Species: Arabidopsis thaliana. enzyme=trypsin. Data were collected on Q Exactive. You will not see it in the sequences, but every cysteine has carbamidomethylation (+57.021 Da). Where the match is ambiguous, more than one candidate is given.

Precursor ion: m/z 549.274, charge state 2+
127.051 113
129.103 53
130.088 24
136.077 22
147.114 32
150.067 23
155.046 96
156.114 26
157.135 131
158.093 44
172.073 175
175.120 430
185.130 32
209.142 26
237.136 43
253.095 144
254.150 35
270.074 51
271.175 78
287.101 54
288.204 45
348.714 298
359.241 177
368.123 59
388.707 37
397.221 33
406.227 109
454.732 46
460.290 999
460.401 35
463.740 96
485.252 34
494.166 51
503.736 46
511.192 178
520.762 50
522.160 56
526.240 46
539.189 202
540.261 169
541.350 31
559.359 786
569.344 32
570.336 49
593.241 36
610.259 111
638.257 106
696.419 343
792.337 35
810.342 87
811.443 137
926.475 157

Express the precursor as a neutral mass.
A neutral mass of 1096.533 Da follows from (m/z − 1.00728) × 2.

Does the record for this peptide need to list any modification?
No, none to report.

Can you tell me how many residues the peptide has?
A total of 10 residues.

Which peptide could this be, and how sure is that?
* GNDDHVTAIR (0.99)

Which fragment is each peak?
175.120 → y1
288.204 → y2
359.241 → y3
460.290 → y4
559.359 → y5
696.419 → y6
348.714 → y6^2
811.443 → y7
406.227 → y7^2
926.475 → y8
463.740 → y8^2
520.762 → y9^2
172.073 → b2
287.101 → b3
539.189 → b5
638.257 → b6
810.342 → b8
158.093 → y1-17
271.175 → y2-17
541.350 → y5-18
397.221 → y7-18^2
454.732 → y8-18^2
155.046 → b2-17
270.074 → b3-17
522.160 → b5-17
792.337 → b8-18
511.192 → a5
610.259 → a6
157.135 → internal AI-28
185.130 → internal AI
209.142 → internal HV-28
237.136 → internal HV
253.095 → internal DH
368.123 → internal DDH